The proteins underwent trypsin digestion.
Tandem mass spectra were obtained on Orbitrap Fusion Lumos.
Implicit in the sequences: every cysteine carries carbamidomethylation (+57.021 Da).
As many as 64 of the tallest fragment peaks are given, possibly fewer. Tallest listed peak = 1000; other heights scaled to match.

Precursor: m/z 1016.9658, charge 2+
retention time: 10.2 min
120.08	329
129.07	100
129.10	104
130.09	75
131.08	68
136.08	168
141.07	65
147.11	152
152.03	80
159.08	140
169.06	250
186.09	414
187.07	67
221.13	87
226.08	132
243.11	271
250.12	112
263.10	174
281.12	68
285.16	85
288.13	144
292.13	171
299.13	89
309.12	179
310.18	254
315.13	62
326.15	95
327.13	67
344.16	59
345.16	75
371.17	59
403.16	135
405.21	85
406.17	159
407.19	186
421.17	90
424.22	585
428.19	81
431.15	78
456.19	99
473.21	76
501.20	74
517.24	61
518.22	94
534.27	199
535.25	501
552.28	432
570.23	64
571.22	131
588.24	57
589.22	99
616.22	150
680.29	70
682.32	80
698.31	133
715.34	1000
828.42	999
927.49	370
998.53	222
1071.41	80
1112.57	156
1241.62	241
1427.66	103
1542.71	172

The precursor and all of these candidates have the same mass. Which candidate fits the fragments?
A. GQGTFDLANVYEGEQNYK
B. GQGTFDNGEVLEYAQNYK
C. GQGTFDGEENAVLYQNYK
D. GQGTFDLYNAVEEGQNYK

GQGTFDGEENAVLYQNYK, labeled C. Matched b and y fragment ions: 9 for A, 9 for B, 14 for C and 9 for D.

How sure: almost certain, 99%
Fragment assignments: [(147.11, "y1 +K"), (310.18, "y2 +Y"), (424.22, "y3 +N"), (552.28, "y4 +Q"), (715.34, "y5 +Y"), (828.42, "y6 +L"), (927.49, "y7 +V"), (998.53, "y8 +A"), (1112.57, "y9 +N"), (1241.62, "y10 +E"), (1542.71, "y13 +DGE"), (186.09, "b2 +GQ"), (243.11, "b3 +G"), (344.16, "b4 +T"), (129.10, "y1-H2O"), (130.09, "y1-NH3"), (407.19, "y3-NH3"), (534.27, "y4-H2O"), (535.25, "y4-NH3"), (698.31, "y5-NH3"), (169.06, "b2-NH3"), (226.08, "b3-NH3"), (326.15, "b4-H2O"), (327.13, "b4-NH3"), (473.21, "b5-H2O"), (588.24, "b6-H2O"), (589.22, "b6-NH3"), (131.08, "int. GT-CO"), (141.07, "int. GT-H2O"), (159.08, "int. GT"), (187.07, "int. GE"), (263.10, "int. FD"), (285.16, "int. NAV"), (292.13, "int. YQ"), (315.13, "int. ENA"), (405.21, "int. LYQ"), (406.17, "int. YQN"), (421.17, "int. GTFD"), (120.08, "F immonium"), (136.08, "Y immonium")]